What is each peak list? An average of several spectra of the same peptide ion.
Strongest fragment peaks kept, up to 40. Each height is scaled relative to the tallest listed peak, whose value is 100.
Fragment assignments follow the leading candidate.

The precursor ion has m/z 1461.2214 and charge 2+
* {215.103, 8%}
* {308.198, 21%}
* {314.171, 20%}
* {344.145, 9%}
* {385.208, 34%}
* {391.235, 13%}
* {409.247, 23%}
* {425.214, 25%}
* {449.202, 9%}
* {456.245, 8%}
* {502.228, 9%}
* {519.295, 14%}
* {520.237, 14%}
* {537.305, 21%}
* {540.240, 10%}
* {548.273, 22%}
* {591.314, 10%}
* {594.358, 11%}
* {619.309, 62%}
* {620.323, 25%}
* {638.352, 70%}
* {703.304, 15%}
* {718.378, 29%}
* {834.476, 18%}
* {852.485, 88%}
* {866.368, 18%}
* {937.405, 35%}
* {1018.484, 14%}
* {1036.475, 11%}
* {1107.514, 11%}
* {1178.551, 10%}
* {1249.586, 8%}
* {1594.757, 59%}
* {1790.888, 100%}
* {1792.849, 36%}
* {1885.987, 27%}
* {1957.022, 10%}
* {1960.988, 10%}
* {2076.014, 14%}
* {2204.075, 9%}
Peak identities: 425.214 -> y3 +SYR, 540.240 -> y4 +D, 703.304 -> y5 +Y, 866.368 -> y6 +Y, 937.405 -> y7 +A, 1036.475 -> y8 +V, 1107.514 -> y9 +A, 1178.551 -> y10 +A, 1249.586 -> y11 +A, 1594.757 -> y14 +PTF, 1790.888 -> y16 +PV, 1960.988 -> y18 +GI, 2076.014 -> y19 +N(+0.98), 2204.075 -> y20 +Q, 215.103 -> b2 +DV, 314.171 -> b3 +V, 385.208 -> b4 +A, 548.273 -> b5 +Y, 619.309 -> b6 +A, 718.378 -> b7 +V, 1018.484 -> b10 +QN(+0.98)G, 1885.987 -> b19, 591.314 -> a6, 620.323 -> b6 iso1
Best hit: DVVAYAVQN(+0.98)GIPVPTFAAAVAYYDSYR (confidence 99%)
PTMs: deamidation on N9
Elemental formula: C136H197N31O41
Cleavages seen: 20 of 26
Order not shown by the fragments: D1-V2, P12-V13, P14-F16, S25-R27

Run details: This sample is of Escherichia coli origin. Fragmentation method: HCD.